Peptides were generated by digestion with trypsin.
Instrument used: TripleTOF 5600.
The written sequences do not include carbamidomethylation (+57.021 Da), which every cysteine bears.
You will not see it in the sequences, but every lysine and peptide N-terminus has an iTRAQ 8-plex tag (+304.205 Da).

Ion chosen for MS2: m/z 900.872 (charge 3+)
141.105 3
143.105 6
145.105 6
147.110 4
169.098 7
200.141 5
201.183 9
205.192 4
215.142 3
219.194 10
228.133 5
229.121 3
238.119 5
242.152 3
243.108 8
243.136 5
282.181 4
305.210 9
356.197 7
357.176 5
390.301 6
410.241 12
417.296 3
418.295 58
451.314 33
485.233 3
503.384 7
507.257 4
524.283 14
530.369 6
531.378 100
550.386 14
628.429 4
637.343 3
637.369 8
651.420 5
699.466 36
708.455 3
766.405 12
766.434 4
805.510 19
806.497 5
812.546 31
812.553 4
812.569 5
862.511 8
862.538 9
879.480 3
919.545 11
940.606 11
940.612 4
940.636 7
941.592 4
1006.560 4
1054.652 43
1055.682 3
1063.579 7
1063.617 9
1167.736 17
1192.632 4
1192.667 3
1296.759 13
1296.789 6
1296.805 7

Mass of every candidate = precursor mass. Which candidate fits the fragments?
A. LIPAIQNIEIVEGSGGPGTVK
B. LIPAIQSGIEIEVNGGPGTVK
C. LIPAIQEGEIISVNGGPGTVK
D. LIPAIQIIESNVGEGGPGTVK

A, that is, LIPAIQNIEIVEGSGGPGTVK.

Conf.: 0.99
Labelled peaks: int. PA = 169.098 | int. NI-CO = 200.141 | int. NI = 228.133 | int. QN = 243.108 | int. IPA = 282.181 | cleaved tag = 305.210 | int. NIE = 357.176 | a_1 = 390.301 | int. PAIQ = 410.241 | b_1 = 418.295 | y_1 = 451.314 | int. QNIE = 485.233 | a_2 = 503.384 | int. PAIQN = 524.283 | b_2 = 531.378 | y_2 = 550.386 | b_3 = 628.429 | int. PAIQNI = 637.369 | b_4 = 699.466 | y_4 = 708.455 | y_5 = 805.510 | b_5 = 812.553 | y_6 = 862.538 | y_7 = 919.545 | b_6 = 940.612 | b_7 = 1054.652 | y_9 = 1063.617 | b_8 = 1167.736 | y_10 = 1192.632 | b_9 = 1296.789